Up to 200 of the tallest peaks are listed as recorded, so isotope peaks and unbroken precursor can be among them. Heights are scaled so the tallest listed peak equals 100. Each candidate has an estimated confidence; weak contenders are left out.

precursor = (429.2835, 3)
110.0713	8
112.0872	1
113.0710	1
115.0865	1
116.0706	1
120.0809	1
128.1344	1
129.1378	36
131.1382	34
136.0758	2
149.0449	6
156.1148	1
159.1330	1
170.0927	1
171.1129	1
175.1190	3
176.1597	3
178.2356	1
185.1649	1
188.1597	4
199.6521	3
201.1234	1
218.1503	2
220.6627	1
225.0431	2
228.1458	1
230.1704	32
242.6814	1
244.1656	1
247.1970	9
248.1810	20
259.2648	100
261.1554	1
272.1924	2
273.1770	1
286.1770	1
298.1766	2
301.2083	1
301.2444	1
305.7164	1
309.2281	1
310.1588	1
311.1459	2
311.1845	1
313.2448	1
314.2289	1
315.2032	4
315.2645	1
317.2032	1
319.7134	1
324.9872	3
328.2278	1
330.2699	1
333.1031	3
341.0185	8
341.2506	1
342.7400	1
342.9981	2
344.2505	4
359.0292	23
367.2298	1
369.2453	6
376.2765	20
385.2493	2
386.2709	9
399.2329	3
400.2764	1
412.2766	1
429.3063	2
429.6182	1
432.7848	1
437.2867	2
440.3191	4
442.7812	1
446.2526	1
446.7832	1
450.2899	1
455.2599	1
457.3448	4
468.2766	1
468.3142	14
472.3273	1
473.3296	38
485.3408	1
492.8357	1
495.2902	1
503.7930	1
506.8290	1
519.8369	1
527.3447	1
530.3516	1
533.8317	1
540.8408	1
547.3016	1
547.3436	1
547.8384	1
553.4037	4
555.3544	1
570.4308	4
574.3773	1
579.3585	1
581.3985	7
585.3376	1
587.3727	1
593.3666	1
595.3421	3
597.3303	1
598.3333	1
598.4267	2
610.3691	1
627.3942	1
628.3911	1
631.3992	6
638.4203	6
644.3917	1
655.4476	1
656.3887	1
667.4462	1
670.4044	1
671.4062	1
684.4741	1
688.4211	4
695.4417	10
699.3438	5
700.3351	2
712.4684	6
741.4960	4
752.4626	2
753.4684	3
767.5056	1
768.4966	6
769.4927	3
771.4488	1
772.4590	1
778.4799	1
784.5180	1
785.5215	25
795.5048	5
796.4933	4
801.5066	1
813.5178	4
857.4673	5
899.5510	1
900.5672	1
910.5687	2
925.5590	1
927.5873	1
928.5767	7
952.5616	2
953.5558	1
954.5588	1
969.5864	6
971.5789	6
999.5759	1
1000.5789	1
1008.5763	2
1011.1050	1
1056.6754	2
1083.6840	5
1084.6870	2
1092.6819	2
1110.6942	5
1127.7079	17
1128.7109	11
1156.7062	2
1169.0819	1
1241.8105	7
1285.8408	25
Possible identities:
- (+229.16)-RVIGGTPK(+229.16) | almost certain
Formula: C52[13C]8H106N14[15N]2O14 | Share of listed intensity explained: 43% | Bond coverage: 7 of 7 | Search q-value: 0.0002 | Protein match: Uncharacterized peptidase YtmA (ytmA, O34493) | Protein positions: 167-174 | Residues whose order the peaks leave open: none
Fragment ions:
R-NH3 immonium: 112.0872
tag reporter: 128.1344
tag reporter: 129.1378
tag reporter: 131.1382
cleaved tag: 230.1704
b4-NH3^2+: 319.7134
b4^2+: 328.2278
y1: 376.2765
b1: 386.2709
b7-H2O^2+: 446.7832
a2: 457.3448
b2-NH3: 468.3142
y2: 473.3296
b2: 485.3408
a3: 570.4308
y3: 574.3773
b3-NH3: 581.3985
b3: 598.4267
y4: 631.3992
b4-NH3: 638.4203
b4: 655.4476
y5-H2O: 670.4044
y5-H2O M+1: 671.4062
a5: 684.4741
y5: 688.4211
b5-NH3: 695.4417
b5: 712.4684
a6: 785.5215
b6-H2O: 795.5048
b6-NH3: 796.4933
y6: 801.5066
b6: 813.5178
y7: 900.5672
b7: 910.5687
p: 1285.8408

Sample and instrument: Sampled organism(s): Bacillus subtilis PY79. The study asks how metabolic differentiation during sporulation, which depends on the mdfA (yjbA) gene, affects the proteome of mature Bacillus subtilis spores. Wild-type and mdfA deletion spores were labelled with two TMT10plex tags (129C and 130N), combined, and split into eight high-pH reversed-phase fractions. Conditions of this sample: strain: PY79; material: mature spores; extract: high pH reversed-phase peptide fraction; fraction: 7. Proteins were cut into peptides with trypsin. The instrument in this experiment was Orbitrap Fusion.